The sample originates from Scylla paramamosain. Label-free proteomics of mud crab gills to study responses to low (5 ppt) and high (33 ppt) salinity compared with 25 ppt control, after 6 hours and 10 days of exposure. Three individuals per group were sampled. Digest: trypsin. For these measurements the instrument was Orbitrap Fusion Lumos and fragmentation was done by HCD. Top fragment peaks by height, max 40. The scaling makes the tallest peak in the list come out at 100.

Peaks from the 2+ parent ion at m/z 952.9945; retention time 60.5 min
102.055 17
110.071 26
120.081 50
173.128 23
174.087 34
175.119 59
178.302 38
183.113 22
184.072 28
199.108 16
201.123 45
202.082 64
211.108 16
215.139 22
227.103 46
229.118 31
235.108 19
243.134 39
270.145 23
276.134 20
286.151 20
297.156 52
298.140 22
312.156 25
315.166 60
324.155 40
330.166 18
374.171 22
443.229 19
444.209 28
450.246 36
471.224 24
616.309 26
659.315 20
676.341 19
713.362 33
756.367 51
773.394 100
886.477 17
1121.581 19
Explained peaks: 102.055 [immonium E], 120.081 [immonium F], 173.128 [int. SI-CO], 174.087 [a(2)+], 175.119 [y(1)+], 183.113 [int. SI-H2O], 184.072 [b(2)-H2O+], 199.108 [int. PE-CO], 201.123 [int. SI], 202.082 [b(2)+], 211.108 [int. EV-H2O], 215.139 [int. IE-CO], 227.103 [int. PE], 229.118 [int. EV], 235.108 [int. SF], 243.134 [int. IE], 276.134 [int. FQ], 286.151 [y(2)-NH3+], 297.156 [b(3)-H2O+], 298.140 [b(3)-NH3+], 312.156 [int. SIE-H2O], 315.166 [b(3)+], 324.155 [int. PPE], 330.166 [int. SIE], 374.171 [int. PEF], 444.209 [b(4)+], 450.246 [y(3)+], 471.224 [int. PPEF], 659.315 [y(5)-NH3+], 676.341 [y(5)+], 756.367 [y(6)-NH3+], 773.394 [y(6)+], 886.477 [y(7)+]
Possible peptides:
#1 NSIEVELSFLPPEFQR [0.99]
Modifications: none
Formula: C87H133N21O27